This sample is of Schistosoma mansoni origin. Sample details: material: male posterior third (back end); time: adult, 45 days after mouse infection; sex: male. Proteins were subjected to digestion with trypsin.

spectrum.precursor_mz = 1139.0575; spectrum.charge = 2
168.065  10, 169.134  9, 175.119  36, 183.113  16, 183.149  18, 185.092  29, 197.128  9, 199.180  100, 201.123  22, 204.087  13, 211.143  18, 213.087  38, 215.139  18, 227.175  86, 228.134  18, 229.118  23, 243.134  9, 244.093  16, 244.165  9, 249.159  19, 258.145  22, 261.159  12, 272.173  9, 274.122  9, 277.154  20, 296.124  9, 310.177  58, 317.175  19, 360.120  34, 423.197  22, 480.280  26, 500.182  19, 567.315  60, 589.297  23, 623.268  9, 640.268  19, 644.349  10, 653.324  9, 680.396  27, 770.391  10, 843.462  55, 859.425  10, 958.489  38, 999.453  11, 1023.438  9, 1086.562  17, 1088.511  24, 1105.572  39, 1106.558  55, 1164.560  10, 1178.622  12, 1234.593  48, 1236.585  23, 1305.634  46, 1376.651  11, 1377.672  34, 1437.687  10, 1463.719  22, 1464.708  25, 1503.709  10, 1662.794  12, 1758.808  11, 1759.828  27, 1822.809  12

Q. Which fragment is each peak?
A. y2 +YK = 310.177, y4 +GI = 480.280, y5 +S = 567.315, y6 +L = 680.396, y7 +Y = 843.462, y8 +D = 958.489, y9 +F = 1105.572, y10 +E = 1234.593, y11 +A = 1305.634, y11²⁺ = 653.324, y12 +A = 1376.651, y13 +S = 1463.719, y16 +PDM[Oxidation] = 1822.809, b2 +LL = 227.175, y9-NH3 = 1088.511, a2 = 199.180, internal-LS-H2O = 183.113, internal-DP-CO = 185.092, internal-LS = 201.123, internal-DP = 213.087, internal-LD = 229.118, internal-YL-CO = 249.159, internal-LSG = 258.145, internal-YL = 277.154, internal-PDM[Oxidation] = 360.120

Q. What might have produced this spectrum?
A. LLLDPDM[Oxidation]SAAEFDYLSGIYK (secure)

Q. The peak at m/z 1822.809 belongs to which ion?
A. That peak, m/z 1822.809, is y16: the last 16 residues (PDMSAAEFDYLSGIYK), charge 1+.